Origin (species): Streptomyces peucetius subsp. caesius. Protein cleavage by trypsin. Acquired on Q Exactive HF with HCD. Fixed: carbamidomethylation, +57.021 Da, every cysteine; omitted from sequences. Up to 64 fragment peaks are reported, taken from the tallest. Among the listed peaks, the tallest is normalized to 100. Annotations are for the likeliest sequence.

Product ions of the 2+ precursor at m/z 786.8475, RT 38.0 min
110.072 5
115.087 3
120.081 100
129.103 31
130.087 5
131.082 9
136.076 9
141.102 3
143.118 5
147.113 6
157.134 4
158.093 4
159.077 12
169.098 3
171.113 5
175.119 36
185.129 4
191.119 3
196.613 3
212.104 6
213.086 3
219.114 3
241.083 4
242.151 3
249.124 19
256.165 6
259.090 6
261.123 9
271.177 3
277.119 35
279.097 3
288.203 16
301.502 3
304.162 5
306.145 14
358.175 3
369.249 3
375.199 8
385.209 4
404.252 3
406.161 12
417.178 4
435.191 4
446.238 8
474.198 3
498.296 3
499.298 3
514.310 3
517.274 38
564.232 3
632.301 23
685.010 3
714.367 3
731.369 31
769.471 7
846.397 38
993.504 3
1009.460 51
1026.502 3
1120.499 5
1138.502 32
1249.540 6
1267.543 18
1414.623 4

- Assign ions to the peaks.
  120.081 = imm(F); 1009.460 = y9; 846.397 = y8; 517.274 = y5; 175.119 = y1; 277.119 = internal-FE; 1138.502 = y10; 731.369 = y7; 632.301 = y6; 249.124 = internal-FE-CO; 1267.543 = y11; 306.145 = b3; 406.161 = internal-FEE; 159.077 = b2; 131.082 = a2; 136.076 = imm(Y); 375.199 = y3; 446.238 = y4; 1249.540 = y11-H2O; 1120.499 = y10-H2O; 304.162 = y2; 158.093 = y1-NH3; 435.191 = b4; 417.178 = b4-H2O; 1414.623 = y12; 191.119 = internal-AF-CO; 219.114 = internal-AF; 564.232 = b5; 279.097 = internal-YD; 358.175 = y3-NH3

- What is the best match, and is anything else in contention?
  1. SAFEEYDVDAAAER: 99%

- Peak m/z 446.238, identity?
  Peak at m/z 446.238, assigned y4: the last 4 residues (AAER), charge 1+.

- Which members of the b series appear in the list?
  b2, b3, b4 and b5.

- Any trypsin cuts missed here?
  No.